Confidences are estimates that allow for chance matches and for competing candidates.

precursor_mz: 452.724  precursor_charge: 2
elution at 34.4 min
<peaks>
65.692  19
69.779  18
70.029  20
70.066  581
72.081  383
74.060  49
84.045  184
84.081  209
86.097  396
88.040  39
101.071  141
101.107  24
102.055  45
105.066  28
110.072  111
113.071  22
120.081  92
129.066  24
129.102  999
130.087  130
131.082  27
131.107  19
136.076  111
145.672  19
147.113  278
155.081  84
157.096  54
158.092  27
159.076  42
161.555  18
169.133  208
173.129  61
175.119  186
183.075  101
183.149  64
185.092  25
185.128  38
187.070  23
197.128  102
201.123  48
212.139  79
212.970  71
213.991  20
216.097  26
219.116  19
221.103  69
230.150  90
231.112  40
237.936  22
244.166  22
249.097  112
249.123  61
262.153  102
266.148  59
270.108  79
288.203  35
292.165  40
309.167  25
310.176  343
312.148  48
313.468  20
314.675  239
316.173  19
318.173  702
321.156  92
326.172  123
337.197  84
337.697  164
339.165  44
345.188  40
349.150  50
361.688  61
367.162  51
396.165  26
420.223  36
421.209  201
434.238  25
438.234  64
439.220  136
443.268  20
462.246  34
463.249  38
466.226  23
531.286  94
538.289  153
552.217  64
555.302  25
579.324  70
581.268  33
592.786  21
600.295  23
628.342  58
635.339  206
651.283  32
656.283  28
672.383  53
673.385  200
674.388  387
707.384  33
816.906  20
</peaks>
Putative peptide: [Gln->pyro-Glu]-QASPVEYK (high, 99%)
Modified residues: cyclisation to pyroglutamate on the N-terminus
Explained intensity: 55%
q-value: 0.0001
From protein: Calnexin (CANX, A7Z066)
Measured neutral mass: 903.433 Da
Annotated peaks:
y1-H2O	129.102
y5 2+	318.173
imm P	70.066
imm V	72.081
y2	310.176
y1	147.113
imm K-NH3	84.081
y5	635.339
y3-H2O	421.209
a1	84.045
y4	538.289
imm Q	101.071
y3	439.220
y1-NH3	130.087
internal-PVE	326.172
imm Y	136.076
b2	183.075
a2	155.081
b3	270.108
a5	438.234
y6 2+	361.688
b4	367.162
b4-H2O	349.150
imm E	102.055
a4	339.165
y2-H2O	292.165
y5-H2O 2+	309.167
imm K	101.107
b5	466.226

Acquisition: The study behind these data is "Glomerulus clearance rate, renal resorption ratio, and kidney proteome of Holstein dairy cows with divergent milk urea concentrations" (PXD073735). The sample comes from Bos taurus. The sample: strain: German Holstein; material: kidney cortex and medulla; medium: total mixed ration, 15% crude protein. The digesting enzyme was trypsin. Spectra were acquired on Q Exactive HF.